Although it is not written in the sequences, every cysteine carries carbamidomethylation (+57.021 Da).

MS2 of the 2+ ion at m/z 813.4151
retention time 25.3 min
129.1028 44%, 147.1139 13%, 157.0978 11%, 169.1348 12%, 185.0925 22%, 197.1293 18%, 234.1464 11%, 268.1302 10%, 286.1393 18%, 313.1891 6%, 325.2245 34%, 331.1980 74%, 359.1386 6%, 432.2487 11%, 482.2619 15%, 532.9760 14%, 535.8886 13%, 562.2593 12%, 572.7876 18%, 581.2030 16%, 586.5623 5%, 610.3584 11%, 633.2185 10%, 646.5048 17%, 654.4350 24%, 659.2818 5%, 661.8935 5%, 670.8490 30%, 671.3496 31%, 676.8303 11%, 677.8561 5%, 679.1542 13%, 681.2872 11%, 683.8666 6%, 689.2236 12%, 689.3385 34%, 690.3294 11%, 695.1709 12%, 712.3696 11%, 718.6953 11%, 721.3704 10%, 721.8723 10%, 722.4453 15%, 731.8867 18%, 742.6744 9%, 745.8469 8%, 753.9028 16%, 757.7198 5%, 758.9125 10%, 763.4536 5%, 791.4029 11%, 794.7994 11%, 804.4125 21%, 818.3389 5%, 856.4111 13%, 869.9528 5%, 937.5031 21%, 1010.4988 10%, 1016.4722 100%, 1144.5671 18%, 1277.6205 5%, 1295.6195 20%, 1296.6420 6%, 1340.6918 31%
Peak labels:
| m/z | ion |
|---|---|
| 147.1139 | y_1 +K |
| 234.1464 | y_2 +S |
| 331.1980 | y_3 +P |
| 432.2487 | y_4 +T |
| 689.3385 | y_6 +PC |
| 1016.4722 | y_9 +PTE |
| 1144.5671 | y_10 +K |
| 572.7876 | y_10++ |
| 1340.6918 | y_12 +PV |
| 670.8490 | y_12++ |
| 721.3704 | y_13++ +T |
| 185.0925 | b_2 +SP |
| 286.1393 | b_3 +T |
| 482.2619 | b_5 +PV |
| 610.3584 | b_6 +K |
| 937.5031 | b_9 +PTE |
| 1295.6195 | b_12 +PCT |
| 129.1028 | y_1-H2O |
| 313.1891 | y_3-H2O |
| 712.3696 | y_13-H2O++ |
| 268.1302 | b_3-H2O |
| 1277.6205 | b_12-H2O |
| 157.0978 | a_2 |
| 804.4125 | prec-H2O++ |
| 169.1348 | int(PV-CO) |
| 197.1293 | int(PV) |
| 325.2245 | int(PVK) |
| 359.1386 | int(PCT) |
| 671.3496 | y_12++ iso1 |
| 721.8723 | y_13++ iso1 |
Shortlist:
1. SPTPVKPTEPCTPSK 99%
Calculated monoisotopic mass: 1624.8131 Da | Precursor error: +1.6 ppm | Explained intensity: 65% | Bonds covered: 9 of 14 | Protein: BCL-6 corepressor-like protein 1 (BCORL1, Q5H9F3) | Residues: 1450-1464 | Organism: Homo sapiens

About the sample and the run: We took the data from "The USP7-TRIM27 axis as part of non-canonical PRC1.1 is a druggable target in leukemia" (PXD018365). Sample: Homo sapiens. Conditions of this sample: strain: K562; genotype: expressing GFP-RING1B; treatment: vehicle (DMSO); extract: GFP-Trap pull-down. Digest: trypsin. The instrument in this experiment was Q Exactive; ions were fragmented by HCD.